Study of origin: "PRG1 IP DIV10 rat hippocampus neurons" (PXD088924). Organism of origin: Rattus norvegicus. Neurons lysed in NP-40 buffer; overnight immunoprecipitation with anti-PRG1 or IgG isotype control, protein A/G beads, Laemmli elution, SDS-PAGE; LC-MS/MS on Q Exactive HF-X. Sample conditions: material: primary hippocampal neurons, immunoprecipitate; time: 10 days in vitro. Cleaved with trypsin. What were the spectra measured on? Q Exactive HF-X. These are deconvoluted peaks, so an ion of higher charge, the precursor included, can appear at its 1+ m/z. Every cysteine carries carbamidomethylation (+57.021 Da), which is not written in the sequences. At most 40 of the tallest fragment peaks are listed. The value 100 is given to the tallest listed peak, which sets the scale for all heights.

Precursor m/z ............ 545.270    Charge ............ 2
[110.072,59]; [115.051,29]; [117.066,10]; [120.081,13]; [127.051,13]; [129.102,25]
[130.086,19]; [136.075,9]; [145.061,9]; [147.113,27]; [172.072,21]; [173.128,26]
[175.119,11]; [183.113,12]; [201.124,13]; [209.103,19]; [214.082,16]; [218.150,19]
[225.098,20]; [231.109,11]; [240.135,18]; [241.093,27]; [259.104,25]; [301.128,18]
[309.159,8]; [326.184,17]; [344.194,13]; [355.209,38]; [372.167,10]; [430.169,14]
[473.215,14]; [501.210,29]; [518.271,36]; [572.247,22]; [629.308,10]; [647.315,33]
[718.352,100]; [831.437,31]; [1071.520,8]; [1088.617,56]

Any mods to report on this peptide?
The answer is no.

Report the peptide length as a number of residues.
Number of residues: 11.

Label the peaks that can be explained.
147.113 → y1
218.150 → y2
355.209 → y3
518.271 → y4
647.315 → y5
718.352 → y6
831.437 → y7
115.051 → b2
172.072 → b3
259.104 → b4
129.102 → y1-H2O
130.086 → y1-NH3
201.124 → y2-NH3
629.308 → y5-H2O
241.093 → b4-H2O
231.109 → a4
117.066 → int GS-CO
127.051 → int GS-H2O
145.061 → int GS
209.103 → int HA
301.128 → int YH
372.167 → int YHA
430.169 → int EYH
501.210 → int AEYH
110.072 → Imm-H
136.075 → Imm-Y

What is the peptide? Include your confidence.
GGGSLAEYHAK [secure]

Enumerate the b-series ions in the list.
b2, b3 and b4.

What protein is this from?
Apolipoprotein A-I (APOA1, P15497, Bos taurus), residues 207 to 217.